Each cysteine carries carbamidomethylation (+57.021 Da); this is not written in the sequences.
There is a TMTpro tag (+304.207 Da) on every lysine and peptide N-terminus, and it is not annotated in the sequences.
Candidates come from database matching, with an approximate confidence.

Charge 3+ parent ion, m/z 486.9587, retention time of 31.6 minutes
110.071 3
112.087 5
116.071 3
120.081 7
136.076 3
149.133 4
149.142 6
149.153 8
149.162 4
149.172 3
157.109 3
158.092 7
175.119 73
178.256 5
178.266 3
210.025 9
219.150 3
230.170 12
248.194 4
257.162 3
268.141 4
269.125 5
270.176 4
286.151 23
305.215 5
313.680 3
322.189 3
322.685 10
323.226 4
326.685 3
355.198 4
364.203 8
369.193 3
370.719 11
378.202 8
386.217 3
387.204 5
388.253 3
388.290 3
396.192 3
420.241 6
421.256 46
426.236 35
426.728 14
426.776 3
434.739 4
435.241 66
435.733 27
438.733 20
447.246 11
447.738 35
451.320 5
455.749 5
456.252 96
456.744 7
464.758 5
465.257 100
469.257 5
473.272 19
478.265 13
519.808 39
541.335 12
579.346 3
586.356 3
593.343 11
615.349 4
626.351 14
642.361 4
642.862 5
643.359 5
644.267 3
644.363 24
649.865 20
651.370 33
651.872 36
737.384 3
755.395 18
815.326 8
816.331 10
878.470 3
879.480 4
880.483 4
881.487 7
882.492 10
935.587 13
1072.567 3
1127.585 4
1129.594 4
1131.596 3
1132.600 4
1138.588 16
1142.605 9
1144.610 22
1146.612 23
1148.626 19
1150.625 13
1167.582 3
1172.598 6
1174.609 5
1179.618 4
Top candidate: DKADFVR (confidence 98%)
Elemental formula: C53[13C]14H109N13[15N]4O18 | Error: +3.8 ppm | Explained intensity: 17% | Cleavages seen: 5 of 6 | Protein: Inhibitor of carbonic anhydrase (Inhca, Q9DBD0) | Location: 614-620 | Species: Mus musculus
Identified fragments: imm(R-NH3) 112.09 | imm(F) 120.08 | y1-H2O 157.11 | y1-NH3 158.09 | y1 175.12 | y2-NH3 257.16 | cleaved tag 305.22 | b1 420.24 | y3 421.26 | b2^2 426.78 | b4^2 519.81 | b5^2 593.34

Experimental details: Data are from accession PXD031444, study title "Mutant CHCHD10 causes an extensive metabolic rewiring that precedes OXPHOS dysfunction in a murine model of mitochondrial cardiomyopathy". The biological material was derived from Mus musculus. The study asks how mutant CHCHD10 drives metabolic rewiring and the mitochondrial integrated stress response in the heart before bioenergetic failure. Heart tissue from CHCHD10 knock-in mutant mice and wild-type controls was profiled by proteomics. Conditions of this sample: material: heart. The proteins had been digested by trypsin. Mass spectrometer: Orbitrap Fusion Lumos. Fragmentation method: HCD.